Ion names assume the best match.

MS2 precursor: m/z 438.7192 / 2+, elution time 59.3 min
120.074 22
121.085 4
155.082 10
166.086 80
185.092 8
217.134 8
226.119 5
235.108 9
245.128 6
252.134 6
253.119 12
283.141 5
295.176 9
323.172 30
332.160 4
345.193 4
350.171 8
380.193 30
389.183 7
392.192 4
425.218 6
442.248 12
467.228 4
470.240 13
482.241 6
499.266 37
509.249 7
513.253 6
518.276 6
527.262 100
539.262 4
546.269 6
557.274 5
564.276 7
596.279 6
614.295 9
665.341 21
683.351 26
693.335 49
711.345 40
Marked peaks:
- 155.082: int(PG)
- 166.086: y1
- 185.092: int(PS)
- 217.134: a2
- 226.119: int(GPA)
- 235.108: y2-H2O
- 245.128: b2
- 252.134: int(PGP)
- 253.119: y2
- 283.141: int(GPAG)
- 323.172: int(PGPA)
- 332.160: y3-H2O
- 350.171: y3
- 380.193: int(PGPAG)
- 389.183: y4-H2O
- 442.248: a5
- 470.240: b5
- 499.266: a6
- 509.249: b6-H2O
- 527.262: b6
- 557.274: y6-H2O
- 614.295: y7-H2O
- 683.351: a8
- 693.335: b8-H2O
- 711.345: b8
Peptide call: FPGPAGPSF
Conf.: secure
Modified residues: none
Monoisotopic mass: 875.4178 Da
Mass error: +6.9 ppm
Explained intensity: 82%
Bonds covered: 5 of 8
Protein's organism: Homo sapiens
Observed mass: 875.424 Da

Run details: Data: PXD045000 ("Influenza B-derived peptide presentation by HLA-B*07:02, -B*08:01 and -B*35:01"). The sample comes from Homo sapiens. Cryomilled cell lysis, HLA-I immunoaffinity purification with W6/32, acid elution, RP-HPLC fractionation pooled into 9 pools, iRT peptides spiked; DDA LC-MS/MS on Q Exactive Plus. Conditions of this sample: strain: C1R.B*35:01; material: B-lymphoblastoid cells; genotype: transfected with HLA-B*35:01; treatment: uninfected; extract: HLA class I peptides immunopurified with W6/32 antibody; fraction: pool 2. There was no protease digestion in this experiment.